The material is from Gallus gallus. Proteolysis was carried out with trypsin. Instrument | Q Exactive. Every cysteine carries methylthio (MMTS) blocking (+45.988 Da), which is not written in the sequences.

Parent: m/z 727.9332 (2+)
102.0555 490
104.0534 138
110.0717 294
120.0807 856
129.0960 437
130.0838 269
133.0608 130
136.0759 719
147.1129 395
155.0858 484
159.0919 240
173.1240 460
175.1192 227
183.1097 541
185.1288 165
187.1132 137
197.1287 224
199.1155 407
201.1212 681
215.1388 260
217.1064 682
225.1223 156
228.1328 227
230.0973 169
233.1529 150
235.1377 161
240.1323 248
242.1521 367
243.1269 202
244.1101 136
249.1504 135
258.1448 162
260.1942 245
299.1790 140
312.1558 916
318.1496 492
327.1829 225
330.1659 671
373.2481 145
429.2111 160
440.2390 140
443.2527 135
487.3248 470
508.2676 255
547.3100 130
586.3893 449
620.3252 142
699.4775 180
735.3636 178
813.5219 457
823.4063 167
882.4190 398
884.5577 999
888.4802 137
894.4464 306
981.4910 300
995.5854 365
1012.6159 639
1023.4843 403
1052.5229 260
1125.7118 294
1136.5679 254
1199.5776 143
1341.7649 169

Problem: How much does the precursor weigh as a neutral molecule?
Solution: The calculation (m/z − 1.00728) × 2 returns 1453.852 Da.

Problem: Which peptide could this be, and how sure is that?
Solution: ISELQANIVNLLK
Probability: 99%

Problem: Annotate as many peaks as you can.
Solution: y1 +K (147.1129); y2 +L (260.1942); y4 +NL (487.3248); y5 +V (586.3893); y6 +I (699.4775); y7 +N (813.5219); y8 +A (884.5577); y9 +Q (1012.6159); y10 +L (1125.7118); y12 +SE (1341.7649); b2 +IS (201.1212); b3 +E (330.1659); b4 +L (443.2527); y1-NH3 (130.0838); y9-NH3 (995.5854); b2-H2O (183.1097); b3-H2O (312.1558); immonium E (102.0555)

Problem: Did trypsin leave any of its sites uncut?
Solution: No site was missed.

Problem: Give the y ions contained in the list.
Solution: y1, y2, y4, y5, y6, y7, y8, y9, y10 and y12.